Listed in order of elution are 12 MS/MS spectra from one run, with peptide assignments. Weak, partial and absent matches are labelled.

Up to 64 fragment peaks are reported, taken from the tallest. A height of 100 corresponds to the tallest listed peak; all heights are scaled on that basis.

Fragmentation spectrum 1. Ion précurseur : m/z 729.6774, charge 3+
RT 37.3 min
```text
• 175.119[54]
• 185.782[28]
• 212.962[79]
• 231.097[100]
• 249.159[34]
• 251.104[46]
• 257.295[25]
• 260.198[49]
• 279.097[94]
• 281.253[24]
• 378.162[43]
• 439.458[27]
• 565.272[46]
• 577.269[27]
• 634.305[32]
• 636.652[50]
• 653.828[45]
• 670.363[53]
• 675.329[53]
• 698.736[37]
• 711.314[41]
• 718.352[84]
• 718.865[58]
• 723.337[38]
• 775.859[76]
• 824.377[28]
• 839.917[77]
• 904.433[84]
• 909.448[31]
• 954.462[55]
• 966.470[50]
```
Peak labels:
251.10  a2
260.20  y2
279.10  b2
378.16  b3
653.83  y11 2+
718.35  y12 2+
723.34  parent-NH3 3+
775.86  y13 2+
839.92  y14 2+
904.43  y15 2+
Peptide call: YDVEKDEPIRDGNGYC(pam)IK as its M+2 isotope
ID confidence: 0.90

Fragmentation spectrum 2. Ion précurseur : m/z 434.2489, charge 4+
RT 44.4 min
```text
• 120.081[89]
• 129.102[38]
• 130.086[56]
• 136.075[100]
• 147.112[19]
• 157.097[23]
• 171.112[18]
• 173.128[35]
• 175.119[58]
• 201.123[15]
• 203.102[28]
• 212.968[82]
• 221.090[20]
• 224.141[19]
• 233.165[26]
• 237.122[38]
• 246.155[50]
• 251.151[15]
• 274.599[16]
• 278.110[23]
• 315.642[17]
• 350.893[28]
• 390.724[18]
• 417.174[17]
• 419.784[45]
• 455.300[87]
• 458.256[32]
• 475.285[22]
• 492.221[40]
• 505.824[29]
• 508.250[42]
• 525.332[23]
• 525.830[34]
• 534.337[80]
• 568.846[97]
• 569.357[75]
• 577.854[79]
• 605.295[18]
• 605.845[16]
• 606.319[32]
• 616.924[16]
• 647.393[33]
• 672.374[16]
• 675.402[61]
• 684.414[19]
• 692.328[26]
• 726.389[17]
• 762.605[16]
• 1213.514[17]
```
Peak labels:
129.10  internal GV-CO
136.08  Y immonium
157.10  internal GV
175.12  y1
203.10  b2
221.09  internal YG
419.78  y7 2+
455.30  y8 2+
505.82  y9 2+
525.33  y10-H2O 2+
525.83  y10-H2O 2+ M+1
534.34  y10 2+
568.85  y11-H2O 2+
577.85  y11 2+
675.40  y14-H2O 2+
684.41  y14 2+
Peptide call: TTYGGVSGTAIRPIALR as its M+1 isotope
ID confidence: 0.99

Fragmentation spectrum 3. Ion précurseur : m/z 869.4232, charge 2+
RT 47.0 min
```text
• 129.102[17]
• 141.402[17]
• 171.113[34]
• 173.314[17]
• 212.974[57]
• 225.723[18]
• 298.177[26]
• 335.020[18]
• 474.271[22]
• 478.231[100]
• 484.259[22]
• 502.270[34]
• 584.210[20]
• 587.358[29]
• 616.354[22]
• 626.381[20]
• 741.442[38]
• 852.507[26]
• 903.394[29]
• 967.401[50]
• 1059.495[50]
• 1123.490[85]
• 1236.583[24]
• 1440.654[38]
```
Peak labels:
129.10  y1-H2O
171.11  a2
298.18  b3
474.27  a5
478.23  y4
484.26  b5-H2O
502.27  b5
967.40  y9
1059.50  y11-CH4SO
1123.49  y11
1236.58  y12
1440.65  y14
Peptide call: TPVGFIGVGNM(ox)GNPM(diox)AK
ID confidence: 0.40

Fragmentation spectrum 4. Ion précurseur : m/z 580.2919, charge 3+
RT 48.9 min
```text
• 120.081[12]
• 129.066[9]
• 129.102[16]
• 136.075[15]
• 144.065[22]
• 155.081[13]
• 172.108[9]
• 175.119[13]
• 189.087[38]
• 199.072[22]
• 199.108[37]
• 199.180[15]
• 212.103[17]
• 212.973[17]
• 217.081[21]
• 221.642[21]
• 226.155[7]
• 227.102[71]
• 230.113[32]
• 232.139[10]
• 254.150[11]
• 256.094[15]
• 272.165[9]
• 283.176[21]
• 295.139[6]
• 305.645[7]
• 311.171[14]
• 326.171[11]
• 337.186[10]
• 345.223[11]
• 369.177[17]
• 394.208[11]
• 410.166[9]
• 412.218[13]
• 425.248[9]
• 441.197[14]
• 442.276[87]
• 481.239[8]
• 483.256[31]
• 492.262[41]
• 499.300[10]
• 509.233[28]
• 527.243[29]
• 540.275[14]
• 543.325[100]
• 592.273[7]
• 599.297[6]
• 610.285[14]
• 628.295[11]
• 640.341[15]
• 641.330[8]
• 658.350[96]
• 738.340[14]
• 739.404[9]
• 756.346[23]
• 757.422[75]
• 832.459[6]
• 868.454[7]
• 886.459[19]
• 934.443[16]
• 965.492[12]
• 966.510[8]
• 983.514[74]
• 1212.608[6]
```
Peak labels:
155.08  internal GP
175.12  y1
189.09  a2
199.07  b2-H2O
199.11  internal TP
212.10  internal GPG
217.08  b2
221.64  y4 2+
227.10  internal PE
230.11  internal TQ
232.14  y2
254.15  internal PGV
256.09  b3-H2O
272.17  y5 2+
311.17  internal GPGV
326.17  internal PEV
345.22  y3
410.17  b5-H2O
425.25  y4-NH3
441.20  internal PEVD
442.28  y4
483.26  y9-H2O 2+
492.26  y9 2+
509.23  b6-H2O
527.24  b6
543.33  y5
610.29  b7-H2O
628.30  b7
640.34  y6-H2O
641.33  y6-NH3
658.35  y6
738.34  b8-H2O
739.40  y7-H2O
756.35  b8
757.42  y7
868.45  y8-H2O
886.46  y8
965.49  y9-H2O
983.51  y9
1212.61  y11
Peptide call: DTGPGVTQPEVDTPLGR
ID confidence: 0.99

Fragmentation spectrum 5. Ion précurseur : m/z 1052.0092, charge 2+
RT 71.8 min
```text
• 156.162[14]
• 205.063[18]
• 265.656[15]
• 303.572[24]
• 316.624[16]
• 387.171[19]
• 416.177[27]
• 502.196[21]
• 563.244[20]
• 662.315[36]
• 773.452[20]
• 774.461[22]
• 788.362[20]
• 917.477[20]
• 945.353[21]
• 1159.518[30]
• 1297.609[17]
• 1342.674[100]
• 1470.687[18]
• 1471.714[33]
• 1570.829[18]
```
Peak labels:
205.06  b2
387.17  b4-H2O
416.18  y4
502.20  b5-NH3
563.24  y5
662.32  y6
917.48  y9
1342.67  y13
1471.71  y14
Peptide call: GM(ox)SLNLEPDNVGVVVFGN(-nh3)DK
ID confidence: 0.40

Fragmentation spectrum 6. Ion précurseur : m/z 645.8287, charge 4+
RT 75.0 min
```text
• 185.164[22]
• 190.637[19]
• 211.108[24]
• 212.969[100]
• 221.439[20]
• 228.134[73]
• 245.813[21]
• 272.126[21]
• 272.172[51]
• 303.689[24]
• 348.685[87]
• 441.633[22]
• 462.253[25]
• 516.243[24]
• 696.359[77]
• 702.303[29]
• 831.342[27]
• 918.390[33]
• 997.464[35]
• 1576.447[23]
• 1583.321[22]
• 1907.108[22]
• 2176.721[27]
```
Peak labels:
211.11  b2-NH3
228.13  b2
348.69  y5 2+
462.25  y3
696.36  y5
997.46  y8
Peptide call: VQIVSIKDYFLEFEGDPHC(pam)LR as its M+1 isotope
ID confidence: 0.60

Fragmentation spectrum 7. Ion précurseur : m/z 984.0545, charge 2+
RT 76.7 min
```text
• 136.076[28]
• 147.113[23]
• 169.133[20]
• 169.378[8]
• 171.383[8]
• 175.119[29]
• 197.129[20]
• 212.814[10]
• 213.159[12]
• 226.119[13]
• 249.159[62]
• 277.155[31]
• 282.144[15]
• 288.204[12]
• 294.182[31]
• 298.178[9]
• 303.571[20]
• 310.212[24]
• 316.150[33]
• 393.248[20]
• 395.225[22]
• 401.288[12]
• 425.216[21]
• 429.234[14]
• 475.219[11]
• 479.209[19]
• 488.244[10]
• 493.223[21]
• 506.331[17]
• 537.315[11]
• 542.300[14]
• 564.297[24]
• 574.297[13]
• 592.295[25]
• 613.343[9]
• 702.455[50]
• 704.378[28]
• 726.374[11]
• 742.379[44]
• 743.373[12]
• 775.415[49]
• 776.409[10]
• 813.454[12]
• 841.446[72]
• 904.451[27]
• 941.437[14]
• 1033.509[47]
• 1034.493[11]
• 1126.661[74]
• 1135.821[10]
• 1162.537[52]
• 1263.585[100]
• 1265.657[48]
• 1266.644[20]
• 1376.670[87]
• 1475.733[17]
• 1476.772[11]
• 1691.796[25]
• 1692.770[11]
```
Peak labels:
147.11  y1
277.16  y2-NH3
282.14  b3
294.18  y2
298.18  internal PSI
310.21  internal PVL
393.25  y3
395.23  b4
425.22  internal PQAQ
506.33  y4
542.30  b5
613.34  b6
702.46  y6
742.38  b7
813.45  a8
841.45  b8
1126.66  y10
1265.66  b12
Peptide call: PPSIFAEVPQAQPVLVFK
ID confidence: 0.99

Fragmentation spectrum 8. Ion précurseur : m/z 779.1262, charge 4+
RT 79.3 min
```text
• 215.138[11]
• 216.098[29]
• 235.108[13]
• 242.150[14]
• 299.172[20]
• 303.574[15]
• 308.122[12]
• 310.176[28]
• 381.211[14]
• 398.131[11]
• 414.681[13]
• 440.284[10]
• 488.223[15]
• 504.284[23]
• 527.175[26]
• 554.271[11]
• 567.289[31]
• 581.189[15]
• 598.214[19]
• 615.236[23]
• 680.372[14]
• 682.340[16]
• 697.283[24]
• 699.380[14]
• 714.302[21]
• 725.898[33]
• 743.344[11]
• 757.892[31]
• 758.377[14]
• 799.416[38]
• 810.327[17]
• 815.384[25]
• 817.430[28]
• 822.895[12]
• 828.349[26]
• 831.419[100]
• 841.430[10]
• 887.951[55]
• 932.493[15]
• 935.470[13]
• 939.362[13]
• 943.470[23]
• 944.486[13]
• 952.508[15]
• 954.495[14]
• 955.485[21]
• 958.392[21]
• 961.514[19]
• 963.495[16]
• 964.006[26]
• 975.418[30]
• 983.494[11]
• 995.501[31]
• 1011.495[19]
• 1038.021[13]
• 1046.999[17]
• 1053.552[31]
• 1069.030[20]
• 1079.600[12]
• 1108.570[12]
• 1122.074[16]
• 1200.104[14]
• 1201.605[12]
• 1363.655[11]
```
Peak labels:
216.10  a2
235.11  internal FS
242.15  internal QI
299.17  internal QIG
310.18  y2
381.21  y3
398.13  b4-NH3
527.18  b5-NH3
567.29  y4
598.21  b6-NH3
615.24  b6
680.37  y5
682.34  y10 2+
697.28  b7-NH3
714.30  b7
799.42  y13-CH4SO 2+
810.33  b9-H2O
817.43  y6
822.90  y13-NH3 2+
828.35  b9
831.42  y13 2+
887.95  y14 2+
943.47  y15-NH3 2+
954.50  y7
958.39  b10-NH3
963.50  y16-CH4SO 2+
975.42  b10
995.50  y16 2+
1053.55  y8
1069.03  y17 2+
1363.66  y10
Peptide call: QDGNEAVGGFFSQIGQLYM(ox)VHHLWAYK as its M+2 isotope
ID confidence: 0.99

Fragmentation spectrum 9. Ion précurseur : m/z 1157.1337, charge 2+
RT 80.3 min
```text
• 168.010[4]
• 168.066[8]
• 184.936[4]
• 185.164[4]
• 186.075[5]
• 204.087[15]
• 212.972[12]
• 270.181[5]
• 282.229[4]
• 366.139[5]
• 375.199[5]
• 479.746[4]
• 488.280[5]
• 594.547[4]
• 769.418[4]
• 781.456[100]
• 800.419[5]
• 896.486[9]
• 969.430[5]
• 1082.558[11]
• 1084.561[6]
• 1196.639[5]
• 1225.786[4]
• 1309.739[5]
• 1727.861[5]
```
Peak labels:
185.16  a2
270.18  b3
375.20  y3
488.28  y4
781.46  y7
896.49  y8
1082.56  y9
Peptide call: VIGLTTSTTELIWDPPVLAER as its M+2 isotope
ID confidence: 0.90

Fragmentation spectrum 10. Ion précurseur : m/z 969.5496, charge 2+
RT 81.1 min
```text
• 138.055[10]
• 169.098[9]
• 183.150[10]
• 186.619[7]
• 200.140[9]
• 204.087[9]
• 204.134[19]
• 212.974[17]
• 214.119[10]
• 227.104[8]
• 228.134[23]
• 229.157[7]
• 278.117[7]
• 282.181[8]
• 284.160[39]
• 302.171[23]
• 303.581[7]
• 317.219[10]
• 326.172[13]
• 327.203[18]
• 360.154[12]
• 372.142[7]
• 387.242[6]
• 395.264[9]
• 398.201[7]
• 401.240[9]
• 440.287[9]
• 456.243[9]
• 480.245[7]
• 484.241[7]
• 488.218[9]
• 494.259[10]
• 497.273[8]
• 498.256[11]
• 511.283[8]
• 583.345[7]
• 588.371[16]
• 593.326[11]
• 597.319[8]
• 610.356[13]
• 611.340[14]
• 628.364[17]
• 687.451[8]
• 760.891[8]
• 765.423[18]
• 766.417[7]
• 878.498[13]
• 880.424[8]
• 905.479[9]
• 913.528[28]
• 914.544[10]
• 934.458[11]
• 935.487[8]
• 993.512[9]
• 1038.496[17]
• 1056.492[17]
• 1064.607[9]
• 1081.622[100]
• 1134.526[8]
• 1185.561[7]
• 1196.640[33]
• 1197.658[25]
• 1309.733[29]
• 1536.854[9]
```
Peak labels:
169.10  internal PA
200.14  internal NL-CO
204.13  y2
214.12  internal VN
227.10  internal PE
228.13  internal NL
284.16  b3-H2O
302.17  b3
317.22  y3
326.17  internal LDP
327.20  internal IVN
401.24  b4
440.29  internal IVNL
456.24  internal NLLD
484.24  internal PEVSA
494.26  internal PAPEV
497.27  b5-H2O
498.26  b5-NH3
588.37  y6
597.32  internal PEVSAL
610.36  b6-H2O
611.34  b6-NH3
628.36  b6
687.45  y7
913.53  y9
1064.61  y11-NH3
1081.62  y11
1196.64  y12
1309.73  y13
1536.85  y15
Peptide call: STIVNLLDPAPEVSALIGK as its M+1 isotope
ID confidence: 0.99

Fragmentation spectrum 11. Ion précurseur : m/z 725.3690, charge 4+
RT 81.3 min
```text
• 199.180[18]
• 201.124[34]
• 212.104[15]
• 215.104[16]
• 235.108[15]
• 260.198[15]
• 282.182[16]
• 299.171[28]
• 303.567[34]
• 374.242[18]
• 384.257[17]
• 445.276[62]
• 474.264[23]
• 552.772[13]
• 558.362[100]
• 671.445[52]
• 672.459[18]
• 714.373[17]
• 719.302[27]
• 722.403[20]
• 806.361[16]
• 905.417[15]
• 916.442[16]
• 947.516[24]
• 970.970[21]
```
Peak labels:
215.10  internal DV
235.11  internal FS
260.20  y2
299.17  internal GQI
374.24  y3
445.28  y4
558.36  y5
671.45  y6
714.37  y13 2+
719.30  b7
Peptide call: AGLTM(ox)NDIDVFEFHEAFSGQILANLK as its M+2 isotope
ID confidence: 0.90

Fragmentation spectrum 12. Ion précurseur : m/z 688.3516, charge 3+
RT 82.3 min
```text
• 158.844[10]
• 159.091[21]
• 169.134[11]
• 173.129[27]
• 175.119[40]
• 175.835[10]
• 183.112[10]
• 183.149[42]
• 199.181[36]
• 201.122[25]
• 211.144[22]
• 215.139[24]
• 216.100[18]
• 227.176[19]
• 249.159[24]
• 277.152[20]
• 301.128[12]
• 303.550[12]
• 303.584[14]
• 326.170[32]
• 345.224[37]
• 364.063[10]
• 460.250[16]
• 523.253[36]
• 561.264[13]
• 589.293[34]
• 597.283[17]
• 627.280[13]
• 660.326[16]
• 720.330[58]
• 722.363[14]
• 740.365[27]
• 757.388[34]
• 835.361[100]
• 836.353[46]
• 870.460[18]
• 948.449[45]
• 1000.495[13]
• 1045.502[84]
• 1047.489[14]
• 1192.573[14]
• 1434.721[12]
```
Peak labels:
159.09  W immonium
175.12  y1
183.15  internal PL-CO
199.18  a2
211.14  internal PL
215.14  internal LT
216.10  internal TN
227.18  b2
301.13  internal NW
326.17  internal PLD
345.22  y3
460.25  y4
523.25  y9 2+
589.29  y5
720.33  y6
740.37  b6-NH3
757.39  b6
835.36  y7
870.46  b7
948.45  y8
1000.50  b8-NH3
1045.50  y9
1192.57  y10
Peptide call: ILTNWEIFPLDMEDAVR as its M+1 isotope
ID confidence: 0.99

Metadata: Biological source: Bos taurus. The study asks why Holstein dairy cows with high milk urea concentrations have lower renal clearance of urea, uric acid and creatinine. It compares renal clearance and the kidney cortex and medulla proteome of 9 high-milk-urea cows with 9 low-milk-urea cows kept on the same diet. Conditions of this sample: strain: German Holstein; material: kidney cortex and medulla; medium: total mixed ration, 15% crude protein. The protease used was trypsin. Mass spectrometer used: Q Exactive HF.